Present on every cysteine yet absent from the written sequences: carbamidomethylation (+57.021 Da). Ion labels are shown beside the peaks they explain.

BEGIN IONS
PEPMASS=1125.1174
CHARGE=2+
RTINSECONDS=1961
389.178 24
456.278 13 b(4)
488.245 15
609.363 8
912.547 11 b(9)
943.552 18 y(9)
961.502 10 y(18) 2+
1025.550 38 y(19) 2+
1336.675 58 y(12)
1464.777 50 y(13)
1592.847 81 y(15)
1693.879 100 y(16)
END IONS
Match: VVKEVTGAKYDDLVAAIETAR as its M+1 isotope
Assignment confidence: 0.90
Next best: n/a
Modified residues: none
Monoisotopic mass: 2247.2111 Da
Explained intensity: 89%
Cleavages seen: 8 of 20
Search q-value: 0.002
Measured neutral mass: 2248.220 Da (M+1 peak)
Residues whose order the peaks leave open: G7-A8, Y10-D12, L13-R21

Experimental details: The sample under study is from Arabidopsis thaliana. The sample: material: rosette leaf, StrepTactin affinity eluate. The proteins were cleaved with trypsin. Analysis was carried out on Q Exactive.